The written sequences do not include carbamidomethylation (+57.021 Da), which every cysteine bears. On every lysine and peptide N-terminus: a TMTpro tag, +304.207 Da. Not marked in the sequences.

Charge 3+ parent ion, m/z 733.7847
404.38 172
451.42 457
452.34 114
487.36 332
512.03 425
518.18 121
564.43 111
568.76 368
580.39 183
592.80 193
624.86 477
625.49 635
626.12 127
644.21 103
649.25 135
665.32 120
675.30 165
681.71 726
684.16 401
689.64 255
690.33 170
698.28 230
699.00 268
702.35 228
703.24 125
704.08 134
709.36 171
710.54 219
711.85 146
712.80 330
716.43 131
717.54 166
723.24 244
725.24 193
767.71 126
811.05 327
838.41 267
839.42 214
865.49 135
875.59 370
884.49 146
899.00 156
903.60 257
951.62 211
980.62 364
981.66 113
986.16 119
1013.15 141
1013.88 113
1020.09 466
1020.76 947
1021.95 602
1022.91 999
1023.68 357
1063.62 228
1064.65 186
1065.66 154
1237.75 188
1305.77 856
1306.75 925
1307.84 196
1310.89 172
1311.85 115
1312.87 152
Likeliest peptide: VKGEILLEEEK (firm)
Chemical formula: C81[13C]21H174N16[15N]6O29; Error: -1.0 ppm; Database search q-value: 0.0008; Neutral mass: 2198.332 Da
What each peak is:
| m/z | ion |
|---|---|
| 404.38 | b(1) |
| 451.42 | y(1) |
| 452.34 | y(1) 13C |
| 512.03 | b(4)^2 |
| 568.76 | b(5)^2 |
| 580.39 | y(2) |
| 624.86 | b(6)^2 |
| 681.71 | b(7)^2 |
| 709.36 | y(3) |
| 838.41 | y(4) |
| 899.00 | y(10)^2 |
| 951.62 | y(5) |
| 1022.91 | b(4) |
| 1306.75 | y(8) |
| 1307.84 | y(8) 13C |

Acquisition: Organism of origin: Homo sapiens. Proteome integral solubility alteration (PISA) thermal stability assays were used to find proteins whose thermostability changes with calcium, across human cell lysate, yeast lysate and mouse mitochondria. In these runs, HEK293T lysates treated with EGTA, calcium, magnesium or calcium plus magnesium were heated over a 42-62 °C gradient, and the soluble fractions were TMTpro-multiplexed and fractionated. Conditions of this sample: strain: HEK293T; material: cell lysate, soluble fraction after heating; treatment: thermal gradient 42-62 °C (PISA); fraction: 3. Protein digestion was performed with trypsin. Mass spectrometer Orbitrap Eclipse, fragmentation CID. Fragments were measured at unit resolution, so match them within 0.5 m/z.